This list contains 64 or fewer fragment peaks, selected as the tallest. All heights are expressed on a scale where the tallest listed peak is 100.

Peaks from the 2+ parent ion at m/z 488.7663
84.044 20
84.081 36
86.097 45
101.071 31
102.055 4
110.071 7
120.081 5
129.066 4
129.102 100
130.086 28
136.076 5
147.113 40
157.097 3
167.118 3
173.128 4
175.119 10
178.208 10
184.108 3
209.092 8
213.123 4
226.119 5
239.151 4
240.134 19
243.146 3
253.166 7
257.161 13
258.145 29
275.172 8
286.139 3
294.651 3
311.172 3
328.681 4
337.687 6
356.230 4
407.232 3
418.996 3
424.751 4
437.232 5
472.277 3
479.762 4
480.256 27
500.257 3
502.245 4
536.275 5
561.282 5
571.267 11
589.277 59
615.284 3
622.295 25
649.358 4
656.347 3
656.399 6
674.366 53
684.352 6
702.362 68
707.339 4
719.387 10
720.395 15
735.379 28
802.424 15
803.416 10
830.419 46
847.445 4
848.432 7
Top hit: KERW[Oxidation]DVK (confidence 95%)
Calculated monoisotopic mass: 975.5138 Da | Error: +4.4 ppm | Intensity explained: 50% | Backbone bonds with an ion: 3 of 6 | Residues the ladder does not order: R3-V6
Annotated peaks:
84.044 20 Imm-E-H2O
84.081 36 Imm-K-NH3
86.097 45 ?
101.071 31 ?
102.055 4 Imm-E
110.071 7 ?
120.081 5 ?
129.066 4 ?
129.102 100 y1-H2O
130.086 28 y1-NH3
136.076 5 ?
147.113 40 y1
157.097 3 ?
167.118 3 ?
173.128 4 ?
175.119 10 ?
178.208 10 ?
184.108 3 ?
209.092 8 ?
213.123 4 ?
226.119 5 ?
239.151 4 ?
240.134 19 b2-H2O
243.146 3 ?
253.166 7 ?
257.161 13 ?
258.145 29 b2
275.172 8 ?
286.139 3 ?
294.651 3 ?
311.172 3 ?
328.681 4 ?
337.687 6 ?
356.230 4 ?
407.232 3 ?
418.996 3 ?
424.751 4 ?
437.232 5 ?
472.277 3 ?
479.762 4 precursor-H2O^2
480.256 27 precursor-NH3^2
500.257 3 ?
502.245 4 ?
536.275 5 ?
561.282 5 ?
571.267 11 ?
589.277 59 ?
615.284 3 ?
622.295 25 ?
649.358 4 ?
656.347 3 ?
656.399 6 ?
674.366 53 ?
684.352 6 ?
702.362 68 y5-NH3
707.339 4 ?
719.387 10 y5
720.395 15 ?
735.379 28 ?
802.424 15 a6
803.416 10 a6 isotope
830.419 46 b6
847.445 4 ?
848.432 7 y6

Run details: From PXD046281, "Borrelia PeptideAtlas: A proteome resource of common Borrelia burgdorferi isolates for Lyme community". The sample analysed here came from Borreliella burgdorferi. The sample: run type: fraction series; strain: B31-5A4; extract: total proteome, high pH reversed-phase fractionation; fraction: fraction 14.